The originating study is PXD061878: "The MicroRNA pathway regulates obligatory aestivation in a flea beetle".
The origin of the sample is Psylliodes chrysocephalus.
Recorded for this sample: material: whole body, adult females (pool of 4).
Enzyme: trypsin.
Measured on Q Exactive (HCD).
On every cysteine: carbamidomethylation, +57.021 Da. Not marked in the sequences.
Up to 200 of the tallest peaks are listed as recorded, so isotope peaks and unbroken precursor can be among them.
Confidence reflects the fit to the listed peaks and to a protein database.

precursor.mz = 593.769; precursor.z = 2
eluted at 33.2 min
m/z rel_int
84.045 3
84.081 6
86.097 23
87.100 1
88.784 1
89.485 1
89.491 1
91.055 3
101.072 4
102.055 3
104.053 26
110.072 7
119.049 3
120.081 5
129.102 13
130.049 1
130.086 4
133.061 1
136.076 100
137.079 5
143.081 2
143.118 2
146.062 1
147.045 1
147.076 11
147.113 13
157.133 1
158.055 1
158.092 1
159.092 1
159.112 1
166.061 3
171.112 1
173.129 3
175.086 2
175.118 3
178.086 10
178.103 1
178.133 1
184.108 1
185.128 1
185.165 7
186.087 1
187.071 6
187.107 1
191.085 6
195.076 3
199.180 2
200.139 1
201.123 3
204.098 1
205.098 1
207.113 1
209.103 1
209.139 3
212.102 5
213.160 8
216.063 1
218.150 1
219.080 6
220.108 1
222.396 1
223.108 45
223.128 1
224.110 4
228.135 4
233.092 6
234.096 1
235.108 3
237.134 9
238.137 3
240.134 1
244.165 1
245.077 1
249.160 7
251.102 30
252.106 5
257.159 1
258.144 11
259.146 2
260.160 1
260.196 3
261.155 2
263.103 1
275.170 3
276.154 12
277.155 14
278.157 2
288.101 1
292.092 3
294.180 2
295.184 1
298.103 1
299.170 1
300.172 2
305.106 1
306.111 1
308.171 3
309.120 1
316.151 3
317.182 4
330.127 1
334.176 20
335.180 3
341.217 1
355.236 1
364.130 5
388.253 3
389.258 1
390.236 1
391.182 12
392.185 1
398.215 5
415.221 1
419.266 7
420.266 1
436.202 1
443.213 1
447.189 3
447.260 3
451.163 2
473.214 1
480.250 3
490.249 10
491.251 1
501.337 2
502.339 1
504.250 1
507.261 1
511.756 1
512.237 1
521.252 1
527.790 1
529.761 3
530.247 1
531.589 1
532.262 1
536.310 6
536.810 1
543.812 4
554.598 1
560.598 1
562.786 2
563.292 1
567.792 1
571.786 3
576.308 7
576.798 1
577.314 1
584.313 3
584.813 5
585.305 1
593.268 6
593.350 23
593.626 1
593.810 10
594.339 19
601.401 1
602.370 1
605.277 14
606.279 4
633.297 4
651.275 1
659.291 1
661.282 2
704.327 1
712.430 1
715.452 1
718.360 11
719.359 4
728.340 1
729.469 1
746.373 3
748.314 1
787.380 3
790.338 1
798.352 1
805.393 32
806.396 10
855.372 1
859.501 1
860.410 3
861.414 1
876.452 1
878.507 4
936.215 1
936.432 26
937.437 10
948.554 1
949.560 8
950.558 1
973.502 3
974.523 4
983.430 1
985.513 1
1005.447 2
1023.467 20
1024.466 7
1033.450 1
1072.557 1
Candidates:
  YSMSLDVDEK - 0.99
Molecular formula: C50H79N11O20S | Calculated monoisotopic mass: 1185.5224 Da | Bonds covered: 9 of 9 | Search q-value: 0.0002 | From protein: non-specific serine/threonine protein kinase (PSYICH_LOCUS4557, A0A9P0CR31) | Position in protein: 273-282 | Taxon: Psylliodes chrysocephalus | Measured neutral mass: 1185.523 Da
Assignments: 84.045 immonium E-H2O, 84.081 immonium K-NH3, 86.097 immonium L/I, 87.100 immonium L/I isotope, 102.055 immonium E, 104.053 immonium M, 129.102 y1-H2O, 130.086 y1-NH3, 136.076 immonium Y, 137.079 immonium Y isotope, 147.113 y1, 173.129 int SL-CO, 191.085 int SM-CO, 201.123 int SL, 219.080 int SM, 223.108 a2, 224.110 a2 isotope, 233.092 b2-H2O, 234.096 b2-H2O isotope, 245.077 int DE, 251.102 b2, 252.106 b2 isotope, 258.144 y2-H2O, 259.146 y2-H2O isotope, 276.154 y2, 288.101 int SMS-H2O, 306.111 int SMS, 316.151 int SLD, 330.127 int DVD, 364.130 b3-H2O, 391.182 y3, 392.185 y3 isotope, 415.221 int SLDV, 443.213 int LDVD, 447.189 int MSLD, 451.163 b4-H2O, 490.249 y4, 491.251 y4 isotope, 512.237 y9++, 605.277 y5, 606.279 y5 isotope, 718.360 y6, 719.359 y6 isotope, 787.380 y7-H2O, 805.393 y7, 806.396 y7 isotope, 936.432 y8, 937.437 y8 isotope, 1005.447 y9-H2O, 1023.467 y9, 1024.466 y9 isotope